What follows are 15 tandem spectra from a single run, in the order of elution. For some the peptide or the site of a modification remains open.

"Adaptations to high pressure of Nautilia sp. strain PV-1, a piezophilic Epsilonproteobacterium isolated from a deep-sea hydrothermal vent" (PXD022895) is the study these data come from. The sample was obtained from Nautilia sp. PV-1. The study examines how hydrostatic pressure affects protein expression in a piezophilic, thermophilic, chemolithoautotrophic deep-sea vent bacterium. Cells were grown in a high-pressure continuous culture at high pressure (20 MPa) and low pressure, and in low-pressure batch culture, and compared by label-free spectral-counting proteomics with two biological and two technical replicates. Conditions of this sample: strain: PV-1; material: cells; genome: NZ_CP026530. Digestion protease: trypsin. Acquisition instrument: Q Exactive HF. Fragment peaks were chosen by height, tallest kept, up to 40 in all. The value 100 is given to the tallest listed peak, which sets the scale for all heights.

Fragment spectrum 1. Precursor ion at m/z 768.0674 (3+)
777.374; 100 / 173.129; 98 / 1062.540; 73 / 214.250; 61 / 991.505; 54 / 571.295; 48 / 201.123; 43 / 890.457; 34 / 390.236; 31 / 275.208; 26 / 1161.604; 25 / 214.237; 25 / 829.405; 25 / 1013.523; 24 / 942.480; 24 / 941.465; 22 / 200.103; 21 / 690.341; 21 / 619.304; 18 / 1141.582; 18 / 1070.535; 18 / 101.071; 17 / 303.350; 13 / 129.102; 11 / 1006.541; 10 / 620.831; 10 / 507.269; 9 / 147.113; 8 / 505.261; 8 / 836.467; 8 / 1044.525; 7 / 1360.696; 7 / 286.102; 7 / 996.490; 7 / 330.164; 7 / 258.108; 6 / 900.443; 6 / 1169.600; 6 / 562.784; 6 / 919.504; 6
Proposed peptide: TVENKEQIAQVATISANN[Deamidated]DKK
Assignment confidence: 0.95
Alternatives: n/a
Labelled peaks: imm(Q) = 101.071, y1-H2O = 129.102, y1 = 147.113, a2 = 173.129, int(AQ) = 200.103, b2 = 201.123, int(EQ) = 258.108, y2 = 275.208, b3 = 330.164, y3 = 390.236, y4 = 505.261, b9²⁺ = 507.269, b10-NH3²⁺ = 562.784, b10²⁺ = 571.295, y5 = 619.304, b11²⁺ = 620.831, y6 = 690.341, y7 = 777.374, b7 = 829.405, y8 = 890.457, b8 = 942.480, y9 = 991.505, b9-NH3 = 996.490, b9 = 1013.523, y10-H2O = 1044.525, y10 = 1062.540, b10 = 1141.582, y11 = 1161.604, y13 = 1360.696

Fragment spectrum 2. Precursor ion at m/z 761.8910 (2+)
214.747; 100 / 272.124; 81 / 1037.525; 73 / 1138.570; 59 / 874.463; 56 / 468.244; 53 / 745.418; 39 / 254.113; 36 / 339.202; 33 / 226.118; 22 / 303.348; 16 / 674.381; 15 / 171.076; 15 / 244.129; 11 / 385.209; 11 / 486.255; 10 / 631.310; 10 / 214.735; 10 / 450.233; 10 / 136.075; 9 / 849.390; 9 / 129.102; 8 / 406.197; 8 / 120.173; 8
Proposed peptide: [Delta:H(2)C(2)]-SGTLTYEASNQVVK
Assignment confidence: 0.85
Alternatives: n/a
Labelled peaks: y1-H2O = 129.102, imm(Y) = 136.075, b2 = 171.076, a3 = 244.129, b3-H2O = 254.113, b3 = 272.124, b4 = 385.209, b5-H2O = 468.244, b5 = 486.255, b6-H2O = 631.310, y6 = 674.381, y7 = 745.418, b8 = 849.390, y8 = 874.463, y9 = 1037.525, y10 = 1138.570

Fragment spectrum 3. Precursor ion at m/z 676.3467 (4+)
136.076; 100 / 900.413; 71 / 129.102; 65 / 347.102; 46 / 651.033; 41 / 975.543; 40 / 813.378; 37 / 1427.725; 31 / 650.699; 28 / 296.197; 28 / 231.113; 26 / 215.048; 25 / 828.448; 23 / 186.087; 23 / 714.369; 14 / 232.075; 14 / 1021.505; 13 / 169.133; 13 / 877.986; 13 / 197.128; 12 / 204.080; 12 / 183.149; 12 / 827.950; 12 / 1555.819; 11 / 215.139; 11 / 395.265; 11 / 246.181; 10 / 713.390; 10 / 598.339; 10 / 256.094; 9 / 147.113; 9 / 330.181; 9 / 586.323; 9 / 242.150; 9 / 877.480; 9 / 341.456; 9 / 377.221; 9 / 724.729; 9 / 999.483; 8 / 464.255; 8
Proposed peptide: EIKENTLKPLC[Carbamidomethyl]VYNVSGEYSMVK at M+1
Assignment confidence: 0.90
Alternatives: n/a
Labelled peaks: y1-H2O = 129.102, imm(Y) = 136.076, y1 = 147.113, a2 = 215.139, y2 = 246.181, y3 = 377.221, y4 = 464.255, b12²⁺ = 713.390, y7 = 813.378, b7 = 828.448, y8 = 900.413, y9 = 999.483

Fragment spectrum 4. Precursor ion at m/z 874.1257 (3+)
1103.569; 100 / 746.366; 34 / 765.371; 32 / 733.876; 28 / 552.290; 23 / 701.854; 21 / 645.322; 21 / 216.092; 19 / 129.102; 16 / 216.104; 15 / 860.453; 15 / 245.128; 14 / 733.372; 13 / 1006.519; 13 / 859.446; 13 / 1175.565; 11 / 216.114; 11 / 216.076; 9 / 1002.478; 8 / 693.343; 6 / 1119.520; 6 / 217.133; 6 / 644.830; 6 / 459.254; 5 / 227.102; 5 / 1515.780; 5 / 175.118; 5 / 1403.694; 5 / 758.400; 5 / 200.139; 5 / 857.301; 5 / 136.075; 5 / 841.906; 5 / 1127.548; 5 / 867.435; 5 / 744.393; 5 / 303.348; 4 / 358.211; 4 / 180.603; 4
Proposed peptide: KELSTKEETEINLPFITADASGPK at M+2
Assignment confidence: 0.90
Alternatives: n/a
Labelled peaks: y1-H2O = 129.102, int(PF-CO) = 217.133, int(PF) = 245.128, int(LPF) = 358.211, y5 = 459.254, y11²⁺ = 552.290, b11²⁺ = 644.830, y7 = 645.322, b12-NH3²⁺ = 693.343, b12²⁺ = 701.854, y8 = 746.366, b13²⁺ = 758.400, y9 = 859.446, y9+i = 860.453, y10 = 1006.519, y11 = 1103.569, b10 = 1175.565, b13 = 1515.780

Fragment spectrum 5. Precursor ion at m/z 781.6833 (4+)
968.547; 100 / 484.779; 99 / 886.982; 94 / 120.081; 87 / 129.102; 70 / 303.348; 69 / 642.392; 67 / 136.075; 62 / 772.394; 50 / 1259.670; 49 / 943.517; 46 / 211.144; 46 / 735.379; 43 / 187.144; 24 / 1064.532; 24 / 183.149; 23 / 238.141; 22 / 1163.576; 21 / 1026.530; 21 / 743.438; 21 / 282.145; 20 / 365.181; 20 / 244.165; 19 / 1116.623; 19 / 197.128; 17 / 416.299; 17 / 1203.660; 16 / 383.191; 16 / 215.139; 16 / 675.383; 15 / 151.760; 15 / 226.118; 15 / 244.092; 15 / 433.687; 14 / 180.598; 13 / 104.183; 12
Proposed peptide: LQHENLKYPILPTTTIGSFPQTPELRK at M+2
Assignment confidence: 0.90
Alternatives: n/a
Labelled peaks: imm(F) = 120.081, y1-H2O = 129.102, imm(Y) = 136.075, int(PI-CO) = 183.149, int(TI-CO) = 187.144, int(TI-H2O) = 197.128, int(PI) = 211.144, int(TI) = 215.139, int(PQ) = 226.118, int(EN) = 244.092, y3 = 416.299, y8²⁺ = 484.779, y5 = 642.392, b11²⁺ = 675.383, b6 = 735.379, y6 = 743.438, y16²⁺ = 886.982, y17²⁺ = 943.517, y8 = 968.547, b8 = 1026.530, y11 = 1259.670

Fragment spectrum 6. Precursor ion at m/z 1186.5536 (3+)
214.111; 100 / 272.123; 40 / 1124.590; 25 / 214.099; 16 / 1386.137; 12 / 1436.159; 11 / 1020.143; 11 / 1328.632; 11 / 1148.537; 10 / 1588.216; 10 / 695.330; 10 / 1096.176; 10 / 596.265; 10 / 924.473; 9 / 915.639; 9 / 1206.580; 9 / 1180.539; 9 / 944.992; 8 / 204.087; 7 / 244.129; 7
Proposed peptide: DGVLDSVTDQDSKDSTYSMSSTLSLTKVEYER at M+1
Assignment confidence: 0.60
Alternatives: n/a
Labelled peaks: a3 = 244.129, b3 = 272.123, y4 = 596.265, y5 = 695.330, y7 = 924.473, y9 = 1124.590, parent-NH3³⁺ = 1180.539, y21²⁺ = 1206.580, y25²⁺ = 1436.159

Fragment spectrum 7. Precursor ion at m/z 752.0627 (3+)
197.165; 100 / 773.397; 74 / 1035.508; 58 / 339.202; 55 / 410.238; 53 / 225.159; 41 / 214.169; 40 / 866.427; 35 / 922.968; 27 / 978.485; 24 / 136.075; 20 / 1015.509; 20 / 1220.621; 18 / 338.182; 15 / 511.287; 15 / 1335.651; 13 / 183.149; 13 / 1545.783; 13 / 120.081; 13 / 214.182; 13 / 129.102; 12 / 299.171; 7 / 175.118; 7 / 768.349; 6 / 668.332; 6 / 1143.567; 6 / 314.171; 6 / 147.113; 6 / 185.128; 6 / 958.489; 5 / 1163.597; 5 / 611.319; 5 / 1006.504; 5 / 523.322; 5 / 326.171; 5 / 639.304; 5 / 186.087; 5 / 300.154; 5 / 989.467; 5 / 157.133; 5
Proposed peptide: [Delta:H(2)C(2)]-VVNALGEPIDGKGPIEATEYR
Assignment confidence: 0.85
Alternatives: n/a
Labelled peaks: imm(Y) = 136.075, int(AL-CO) = 157.133, y1 = 175.118, int(AL) = 185.128, int(NA) = 186.087, a2 = 197.165, b2 = 225.159, int(NAL) = 299.171, int(LGE) = 300.154, int(IEA) = 314.171, int(PID) = 326.171, y2 = 338.182, b3 = 339.202, b4 = 410.238, int(PIDGK) = 511.287, b5 = 523.322, y5 = 639.304, y12²⁺ = 668.332, y6 = 768.349, y14²⁺ = 773.397, y16²⁺ = 866.427, y17²⁺ = 922.968, y18²⁺ = 958.489, y8 = 978.485, y19-H2O²⁺ = 1006.504, y19²⁺ = 1015.509, y9 = 1035.508, y10 = 1163.597, y11 = 1220.621, y12 = 1335.651, y14 = 1545.783

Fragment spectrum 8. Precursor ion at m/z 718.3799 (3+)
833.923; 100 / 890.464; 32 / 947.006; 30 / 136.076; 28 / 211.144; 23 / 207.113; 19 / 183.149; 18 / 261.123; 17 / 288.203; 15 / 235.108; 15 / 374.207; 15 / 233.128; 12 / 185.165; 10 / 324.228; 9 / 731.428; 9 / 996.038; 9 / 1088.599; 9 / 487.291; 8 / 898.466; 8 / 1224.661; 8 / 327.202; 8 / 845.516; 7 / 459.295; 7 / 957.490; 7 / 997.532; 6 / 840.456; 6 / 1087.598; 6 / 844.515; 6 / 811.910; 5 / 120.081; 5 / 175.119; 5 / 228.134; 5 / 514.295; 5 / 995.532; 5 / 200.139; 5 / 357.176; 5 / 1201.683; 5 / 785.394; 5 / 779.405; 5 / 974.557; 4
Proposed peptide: unknown

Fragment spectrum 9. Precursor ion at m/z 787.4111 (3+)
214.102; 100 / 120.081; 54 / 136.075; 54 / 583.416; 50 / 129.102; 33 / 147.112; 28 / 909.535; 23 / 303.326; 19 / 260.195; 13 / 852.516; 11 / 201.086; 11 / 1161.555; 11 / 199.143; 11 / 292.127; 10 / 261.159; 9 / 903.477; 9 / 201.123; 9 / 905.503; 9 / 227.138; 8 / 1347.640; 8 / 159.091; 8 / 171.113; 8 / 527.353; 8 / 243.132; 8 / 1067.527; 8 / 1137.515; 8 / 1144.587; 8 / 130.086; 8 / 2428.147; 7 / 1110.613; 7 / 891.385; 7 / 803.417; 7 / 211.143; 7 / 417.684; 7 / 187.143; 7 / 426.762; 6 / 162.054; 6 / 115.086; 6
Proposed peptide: YQN[Deamidated]GEIQGVFLSNGPGDPLILK
Assignment confidence: 0.85
Alternatives: n/a
Labelled peaks: imm(F) = 120.081, y1-H2O = 129.102, y1-NH3 = 130.086, imm(Y) = 136.075, y1 = 147.112, y3²⁺ = 187.143, int(LS) = 201.123, int(PL) = 211.143, int(EI) = 243.132, y2 = 260.195, int(FL) = 261.159, b2 = 292.127, y8²⁺ = 426.762, y5 = 583.416, y8 = 852.516, b8 = 891.385, y9 = 909.535, y11 = 1110.613, b10 = 1137.515

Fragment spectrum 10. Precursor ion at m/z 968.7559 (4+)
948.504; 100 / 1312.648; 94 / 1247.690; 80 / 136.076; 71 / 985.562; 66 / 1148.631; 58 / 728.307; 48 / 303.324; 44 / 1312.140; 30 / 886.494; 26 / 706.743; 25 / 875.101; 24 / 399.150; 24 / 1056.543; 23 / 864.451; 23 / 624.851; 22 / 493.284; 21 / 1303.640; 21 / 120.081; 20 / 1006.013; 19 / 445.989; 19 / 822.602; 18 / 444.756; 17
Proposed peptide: KGSITSIQAVYVPADDLTDPAPASVFAHLDSTTVLNR at M+2
Assignment confidence: 0.60
Alternatives: n/a
Labelled peaks: imm(F) = 120.081, imm(Y) = 136.076, int(PADD) = 399.150, b10²⁺ = 493.284, y16²⁺ = 864.451, y25³⁺ = 875.101, b9 = 886.494, y18²⁺ = 948.504, b10 = 985.562, y19²⁺ = 1006.013, y20²⁺ = 1056.543, b11 = 1148.631, b12 = 1247.690, y25-NH3²⁺ = 1303.640, y25²⁺ = 1312.140, y25²⁺+i = 1312.648

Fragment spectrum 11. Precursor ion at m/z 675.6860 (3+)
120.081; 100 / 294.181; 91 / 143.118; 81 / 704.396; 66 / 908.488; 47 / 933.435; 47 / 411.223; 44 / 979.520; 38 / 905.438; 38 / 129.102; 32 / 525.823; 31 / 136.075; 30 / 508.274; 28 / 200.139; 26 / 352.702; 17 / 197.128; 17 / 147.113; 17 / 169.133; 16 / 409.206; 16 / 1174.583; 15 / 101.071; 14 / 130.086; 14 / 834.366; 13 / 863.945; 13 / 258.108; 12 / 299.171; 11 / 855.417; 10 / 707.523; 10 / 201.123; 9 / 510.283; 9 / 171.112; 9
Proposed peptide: GIQEAAQGGVLAGFPVVDFK plus a sodium ion in place of a proton (+21.982 Da), site not determined
Assignment confidence: 0.90
Alternatives: n/a
Labelled peaks: imm(Q) = 101.071, imm(F) = 120.081, y1-H2O = 129.102, y1-NH3 = 130.086, a2 = 143.118, y1 = 147.113, int(PV-CO) = 169.133, b2 = 171.112, int(PV) = 197.128, y2 = 294.181, b3 = 299.171, y6²⁺ = 352.702, y3 = 409.206, int(PVVD) = 411.223, y4 = 508.274, y6 = 704.396, b9 = 834.366, y17-NH3²⁺ = 855.417, y17²⁺ = 863.945, a10 = 905.438, y8 = 908.488, b10 = 933.435, y9 = 979.520, b13 = 1174.583

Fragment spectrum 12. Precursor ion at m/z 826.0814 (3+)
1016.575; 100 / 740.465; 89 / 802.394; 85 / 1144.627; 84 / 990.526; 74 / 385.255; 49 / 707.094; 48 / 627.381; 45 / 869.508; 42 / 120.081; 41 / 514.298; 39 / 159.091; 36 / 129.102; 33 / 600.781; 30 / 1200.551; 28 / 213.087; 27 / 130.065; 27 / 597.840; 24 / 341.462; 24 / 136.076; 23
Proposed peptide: SHHNVGGLPDWMQFELIEPLR at M+1
Assignment confidence: 0.90
Alternatives: n/a
Labelled peaks: imm(F) = 120.081, imm(W) = 159.091, int(PD) = 213.087, y3 = 385.255, y4 = 514.298, b11²⁺ = 600.781, y5 = 627.381, y6 = 740.465, b8 = 802.394, y7 = 869.508, y8 = 1016.575, y9 = 1144.627, b11 = 1200.551

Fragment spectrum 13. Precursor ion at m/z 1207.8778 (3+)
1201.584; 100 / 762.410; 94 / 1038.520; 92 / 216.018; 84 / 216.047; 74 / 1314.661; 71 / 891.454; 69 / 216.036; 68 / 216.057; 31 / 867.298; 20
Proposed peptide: TIMYNC[Carbamidomethyl]NPETVSTDYDTSDVLYFEPITFER at M+1
Assignment confidence: 0.60
Alternatives: n/a
Labelled peaks: y6 = 762.410, y7 = 891.454, y8 = 1038.520, y9 = 1201.584, y10 = 1314.661

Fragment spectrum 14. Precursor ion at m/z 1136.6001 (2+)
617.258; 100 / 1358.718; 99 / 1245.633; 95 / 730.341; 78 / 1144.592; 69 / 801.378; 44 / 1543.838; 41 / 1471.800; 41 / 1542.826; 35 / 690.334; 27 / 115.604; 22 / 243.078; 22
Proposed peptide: [Acetyl]-AM[Oxidation]LQDIAILTGGQVISEELGR
Assignment confidence: 0.35
Alternatives: n/a
Labelled peaks: b2-H2O = 243.078, b5 = 617.258, y6 = 690.334, b6 = 730.341, b7 = 801.378, y11 = 1144.592, y12 = 1245.633, y13 = 1358.718, y14 = 1471.800, y15 = 1542.826, y15+i = 1543.838

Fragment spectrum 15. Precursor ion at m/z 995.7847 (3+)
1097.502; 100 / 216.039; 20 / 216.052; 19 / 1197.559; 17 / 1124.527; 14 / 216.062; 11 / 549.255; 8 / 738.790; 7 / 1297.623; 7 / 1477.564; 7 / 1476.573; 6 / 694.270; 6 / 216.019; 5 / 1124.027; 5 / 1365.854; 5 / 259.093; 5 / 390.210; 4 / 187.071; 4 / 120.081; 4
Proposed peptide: DAEEFFGEEVTEAVITVPAYFNDSQR + a sodium ion in place of a proton (+21.982 Da) (site open)
Assignment confidence: 0.40
Alternatives: n/a
Labelled peaks: imm(F) = 120.081, b2 = 187.071, int(EE) = 259.093, y3 = 390.210, y9²⁺ = 549.255, y9 = 1097.502, y20²⁺ = 1124.027, y21²⁺ = 1197.559, y11 = 1297.623, b13 = 1476.573, b13+i = 1477.564